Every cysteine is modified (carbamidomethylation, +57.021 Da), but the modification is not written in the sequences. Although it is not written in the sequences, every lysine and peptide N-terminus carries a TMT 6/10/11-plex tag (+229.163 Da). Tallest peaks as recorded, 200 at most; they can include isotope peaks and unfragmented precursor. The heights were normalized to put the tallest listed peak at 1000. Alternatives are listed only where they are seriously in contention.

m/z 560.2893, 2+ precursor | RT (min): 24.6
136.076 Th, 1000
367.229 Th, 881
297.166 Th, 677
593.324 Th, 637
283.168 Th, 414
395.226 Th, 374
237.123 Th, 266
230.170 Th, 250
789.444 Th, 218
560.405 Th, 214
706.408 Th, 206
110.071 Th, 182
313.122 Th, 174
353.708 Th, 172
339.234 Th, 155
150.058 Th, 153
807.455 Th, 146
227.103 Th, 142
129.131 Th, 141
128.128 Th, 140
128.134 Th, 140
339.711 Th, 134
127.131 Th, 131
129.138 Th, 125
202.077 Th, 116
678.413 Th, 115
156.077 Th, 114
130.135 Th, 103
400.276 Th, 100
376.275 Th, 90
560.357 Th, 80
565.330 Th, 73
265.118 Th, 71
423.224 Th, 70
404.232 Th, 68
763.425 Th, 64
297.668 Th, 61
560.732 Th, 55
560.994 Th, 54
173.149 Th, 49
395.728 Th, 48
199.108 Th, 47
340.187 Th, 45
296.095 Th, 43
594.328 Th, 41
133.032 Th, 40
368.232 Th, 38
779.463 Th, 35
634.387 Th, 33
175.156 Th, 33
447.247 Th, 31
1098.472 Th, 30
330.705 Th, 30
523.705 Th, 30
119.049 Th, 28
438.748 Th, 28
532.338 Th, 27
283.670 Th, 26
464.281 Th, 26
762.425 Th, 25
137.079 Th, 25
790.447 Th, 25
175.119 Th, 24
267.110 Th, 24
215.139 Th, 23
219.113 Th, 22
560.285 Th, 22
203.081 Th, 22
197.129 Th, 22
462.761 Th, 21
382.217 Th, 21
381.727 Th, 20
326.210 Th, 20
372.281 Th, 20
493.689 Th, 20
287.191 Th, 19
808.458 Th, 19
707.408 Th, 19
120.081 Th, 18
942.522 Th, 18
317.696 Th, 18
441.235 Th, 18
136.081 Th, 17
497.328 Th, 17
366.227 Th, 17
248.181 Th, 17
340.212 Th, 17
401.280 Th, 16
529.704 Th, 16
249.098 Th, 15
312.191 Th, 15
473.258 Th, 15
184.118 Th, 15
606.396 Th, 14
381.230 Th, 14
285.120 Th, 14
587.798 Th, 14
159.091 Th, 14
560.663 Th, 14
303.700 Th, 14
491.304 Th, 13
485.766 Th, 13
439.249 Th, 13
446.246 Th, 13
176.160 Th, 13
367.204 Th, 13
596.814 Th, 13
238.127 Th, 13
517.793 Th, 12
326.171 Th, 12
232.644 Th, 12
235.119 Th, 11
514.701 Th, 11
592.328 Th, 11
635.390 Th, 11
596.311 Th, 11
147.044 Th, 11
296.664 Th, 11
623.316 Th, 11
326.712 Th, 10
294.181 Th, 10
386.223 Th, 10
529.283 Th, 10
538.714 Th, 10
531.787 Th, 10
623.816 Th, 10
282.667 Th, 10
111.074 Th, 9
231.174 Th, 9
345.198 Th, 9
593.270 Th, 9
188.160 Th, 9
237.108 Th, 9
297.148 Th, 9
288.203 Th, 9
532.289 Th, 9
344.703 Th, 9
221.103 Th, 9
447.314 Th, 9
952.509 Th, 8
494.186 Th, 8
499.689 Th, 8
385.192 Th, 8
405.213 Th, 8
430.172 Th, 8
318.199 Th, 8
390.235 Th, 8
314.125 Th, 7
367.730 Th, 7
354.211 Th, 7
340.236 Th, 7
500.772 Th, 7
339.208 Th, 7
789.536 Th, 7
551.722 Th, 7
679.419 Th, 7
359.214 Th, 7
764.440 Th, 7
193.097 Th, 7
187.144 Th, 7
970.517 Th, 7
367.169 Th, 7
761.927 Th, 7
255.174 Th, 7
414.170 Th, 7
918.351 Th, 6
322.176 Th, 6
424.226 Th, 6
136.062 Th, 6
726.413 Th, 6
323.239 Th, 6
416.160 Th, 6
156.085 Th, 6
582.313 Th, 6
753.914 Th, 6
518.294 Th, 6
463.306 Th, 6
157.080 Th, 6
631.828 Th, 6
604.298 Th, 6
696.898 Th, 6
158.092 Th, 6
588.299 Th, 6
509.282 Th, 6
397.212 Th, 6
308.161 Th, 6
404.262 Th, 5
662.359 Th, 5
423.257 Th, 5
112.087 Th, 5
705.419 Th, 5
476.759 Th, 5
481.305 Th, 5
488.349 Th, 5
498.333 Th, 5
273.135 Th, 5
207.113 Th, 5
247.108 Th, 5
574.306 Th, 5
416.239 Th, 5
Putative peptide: HPEITYM, near certain, 98%
Formula: C48[13C]4H79N10[15N]O14S
Error: +0.6 ppm
Intensity explained: 63%
Cleavages seen: 6 of 6
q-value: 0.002
Specificity: one end was not made by the enzyme
Residues the ladder does not order: none
Peak assignments:
immonium H 110.071
immonium H isotope 111.074
reporter ion 127.131
reporter ion 128.128
reporter ion 128.134
reporter ion 129.131
reporter ion 129.138
reporter ion 130.135
immonium Y 136.076
immonium Y isotope 137.079
y1 150.058
int. IT-CO 187.144
int. IT-H2O 197.129
int. PE-CO 199.108
int. IT 215.139
int. PE 227.103
cleaved tag 230.170
cleaved tag isotope 231.174
int. TY-CO 237.123
int. TY-CO isotope 238.127
int. TY-H2O 247.108
int. TY 265.118
y2 313.122
y2 isotope 314.125
int. PEI-H2O 322.176
a1 339.234
int. PEI 340.187
b4-H2O^2+ 344.703
b4^2+ 353.708
b4^2+ isotope 354.211
b1 367.229
b1 isotope 368.232
b5-H2O^2+ 395.226
b5-H2O^2+ isotope 395.728
b5^2+ 404.232
y3 414.170
int. PEIT 441.235
b2 464.281
b6-H2O^2+ 476.759
b6^2+ 485.766
precursor^2+ 560.285
a3 565.330
b3 593.324
b3 isotope 594.328
int. PEITY 604.298
a4 678.413
a4 isotope 679.419
b4 706.408
b4 isotope 707.408
a5 779.463
b5-H2O 789.444
b5-H2O isotope 790.447
b5 807.455
b5 isotope 808.458
a6 942.522
b6-H2O 952.509
b6 970.517

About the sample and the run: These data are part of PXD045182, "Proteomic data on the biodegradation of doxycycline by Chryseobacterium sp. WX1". Sample source (organism): Chryseobacterium sp. P567. The sample: strain: WX1; material: cells; time: 24 h; medium: doxycycline degradation medium. Digestion of the proteins employed trypsin. MS/MS on Orbitrap Exploris 480, fragmentation by HCD.